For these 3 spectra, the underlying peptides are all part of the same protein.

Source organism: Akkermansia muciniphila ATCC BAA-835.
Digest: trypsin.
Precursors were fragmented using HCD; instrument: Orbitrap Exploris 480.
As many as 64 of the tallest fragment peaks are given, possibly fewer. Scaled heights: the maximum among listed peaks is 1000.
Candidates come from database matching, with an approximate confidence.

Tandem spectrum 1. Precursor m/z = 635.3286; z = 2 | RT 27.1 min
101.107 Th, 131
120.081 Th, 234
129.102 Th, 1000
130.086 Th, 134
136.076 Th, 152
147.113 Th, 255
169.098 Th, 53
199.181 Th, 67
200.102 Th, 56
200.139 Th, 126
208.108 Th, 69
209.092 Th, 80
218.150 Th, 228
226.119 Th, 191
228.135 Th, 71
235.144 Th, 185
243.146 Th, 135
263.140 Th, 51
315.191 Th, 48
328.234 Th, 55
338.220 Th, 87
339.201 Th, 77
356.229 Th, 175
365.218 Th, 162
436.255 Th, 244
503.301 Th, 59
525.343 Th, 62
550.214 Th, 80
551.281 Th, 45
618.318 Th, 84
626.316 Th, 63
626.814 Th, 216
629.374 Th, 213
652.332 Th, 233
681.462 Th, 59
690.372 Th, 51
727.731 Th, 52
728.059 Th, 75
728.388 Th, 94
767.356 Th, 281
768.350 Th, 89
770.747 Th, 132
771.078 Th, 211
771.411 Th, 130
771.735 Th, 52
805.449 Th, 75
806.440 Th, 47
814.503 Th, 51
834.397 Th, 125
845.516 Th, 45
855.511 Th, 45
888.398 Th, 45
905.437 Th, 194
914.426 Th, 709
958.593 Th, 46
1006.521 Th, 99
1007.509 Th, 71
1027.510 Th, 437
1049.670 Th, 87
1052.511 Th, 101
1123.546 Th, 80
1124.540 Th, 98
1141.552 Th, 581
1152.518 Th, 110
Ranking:
* KNIFDTDAFAK (prob. 99%)
Explained peaks: 101.11 [a1], 120.08 [Imm-F], 129.10 [y1-H2O], 130.09 [y1-NH3], 147.11 [y1], 200.14 [y2-H2O], 218.15 [y2], 226.12 [b2-NH3], 228.14 [int(NI)], 243.15 [b2], 328.23 [a3], 338.22 [b3-H2O], 339.20 [b3-NH3], 356.23 [b3], 365.22 [y3], 436.26 [y4], 503.30 [b4], 551.28 [y5], 618.32 [b5], 626.32 [parent-H2O++], 626.81 [parent-NH3++], 652.33 [y6], 767.36 [y7], 834.40 [b7], 905.44 [b8], 914.43 [y8], 1027.51 [y9], 1052.51 [b9], 1123.55 [b10], 1124.54 [b10 isotope], 1141.55 [y10]

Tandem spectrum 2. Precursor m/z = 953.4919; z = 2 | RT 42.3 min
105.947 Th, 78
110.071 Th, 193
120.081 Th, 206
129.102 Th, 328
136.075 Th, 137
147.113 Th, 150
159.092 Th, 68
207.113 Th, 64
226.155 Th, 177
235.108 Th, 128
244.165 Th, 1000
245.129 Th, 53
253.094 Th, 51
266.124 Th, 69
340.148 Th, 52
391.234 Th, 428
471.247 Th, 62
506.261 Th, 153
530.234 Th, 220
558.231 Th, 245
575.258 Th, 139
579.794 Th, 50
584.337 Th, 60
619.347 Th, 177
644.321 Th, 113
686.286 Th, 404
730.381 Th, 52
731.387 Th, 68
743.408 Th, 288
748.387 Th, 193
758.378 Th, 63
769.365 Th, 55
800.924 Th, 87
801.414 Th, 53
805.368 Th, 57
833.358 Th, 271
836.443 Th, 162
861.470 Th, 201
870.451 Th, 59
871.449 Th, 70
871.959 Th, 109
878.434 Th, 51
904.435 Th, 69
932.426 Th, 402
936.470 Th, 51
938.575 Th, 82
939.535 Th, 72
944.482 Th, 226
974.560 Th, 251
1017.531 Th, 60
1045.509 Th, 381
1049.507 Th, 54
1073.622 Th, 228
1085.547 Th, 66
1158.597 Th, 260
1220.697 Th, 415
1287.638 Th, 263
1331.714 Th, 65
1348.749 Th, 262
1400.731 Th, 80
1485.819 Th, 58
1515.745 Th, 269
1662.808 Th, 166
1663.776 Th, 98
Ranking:
* YAADHQFVLLELDFPK (prob. 99%)
Explained peaks: 110.07 [Imm-H], 120.08 [Imm-F], 129.10 [y1-H2O], 136.08 [Imm-Y], 147.11 [y1], 207.11 [a2], 226.16 [y2-H2O], 235.11 [b2], 244.17 [y2], 245.13 [int(FP)], 253.09 [int(DH)], 266.12 [int(HQ)], 391.23 [y3], 471.25 [int(LELD)], 506.26 [y4], 530.23 [a5], 558.23 [b5], 579.79 [b10++], 619.35 [y5], 644.32 [b11++], 686.29 [b6], 730.38 [y6-H2O], 743.41 [y12++], 748.39 [y6], 758.38 [b13++], 800.92 [y13++], 805.37 [a7], 833.36 [b7], 836.44 [y14++], 861.47 [y7], 871.96 [y15++], 904.44 [a8], 932.43 [b8], 944.48 [parent-H2O++], 974.56 [y8], 1045.51 [b9], 1073.62 [y9], 1158.60 [b10], 1220.70 [y10], 1287.64 [b11], 1331.71 [y11-NH3], 1348.75 [y11], 1400.73 [b12], 1485.82 [y12], 1515.75 [b13], 1662.81 [b14]

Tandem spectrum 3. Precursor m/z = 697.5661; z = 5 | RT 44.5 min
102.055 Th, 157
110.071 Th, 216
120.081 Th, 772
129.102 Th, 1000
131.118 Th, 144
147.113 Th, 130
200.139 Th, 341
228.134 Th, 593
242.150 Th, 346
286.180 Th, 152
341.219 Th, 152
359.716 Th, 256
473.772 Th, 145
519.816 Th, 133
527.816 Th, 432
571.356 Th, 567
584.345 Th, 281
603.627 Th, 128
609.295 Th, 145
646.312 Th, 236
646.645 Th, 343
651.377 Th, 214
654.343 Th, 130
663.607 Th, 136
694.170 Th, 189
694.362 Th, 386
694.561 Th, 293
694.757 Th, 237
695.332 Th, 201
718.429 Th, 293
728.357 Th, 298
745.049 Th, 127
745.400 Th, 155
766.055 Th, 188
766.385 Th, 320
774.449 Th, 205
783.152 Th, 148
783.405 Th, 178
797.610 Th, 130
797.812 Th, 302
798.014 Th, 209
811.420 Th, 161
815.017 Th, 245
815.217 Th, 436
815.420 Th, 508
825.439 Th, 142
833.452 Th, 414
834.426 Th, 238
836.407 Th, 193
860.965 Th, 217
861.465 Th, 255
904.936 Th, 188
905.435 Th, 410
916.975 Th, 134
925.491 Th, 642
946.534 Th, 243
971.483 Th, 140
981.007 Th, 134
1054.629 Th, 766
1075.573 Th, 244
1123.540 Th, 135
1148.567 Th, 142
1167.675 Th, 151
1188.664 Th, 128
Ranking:
* KNIFDTDAFAKYAADHQFVLLELDFPKAAGK (prob. 99%)
Explained peaks: 102.06 [Imm-E], 110.07 [Imm-H], 120.08 [Imm-F], 129.10 [y1-H2O], 147.11 [y1], 286.18 [y6++], 359.72 [y7++], 473.77 [y9++], 571.36 [y6], 603.63 [b16+++], 646.31 [b17+++], 646.65 [b17+++ isotope], 651.38 [y12++], 694.17 [parent-NH3^5], 695.33 [b18+++], 718.43 [y7], 728.36 [b19+++], 745.05 [y20+++], 766.06 [b20+++], 766.39 [b20+++ isotope], 774.45 [y14++], 833.45 [y8], 836.41 [b15++], 904.94 [b16++], 905.44 [b8], 946.53 [y9], 1075.57 [y10], 1123.54 [b10], 1148.57 [b20++], 1188.66 [y11]

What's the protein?
Thioredoxin domain (Amuc_1841, B2UN47).

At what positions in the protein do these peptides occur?
KNIFDTDAFAK (62-72), KNIFDTDAFAKYAADHQFVLLELDFPKAAGK (62-92), YAADHQFVLLELDFPK (73-88).

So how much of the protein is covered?
Coverage 10% (31/314 residues).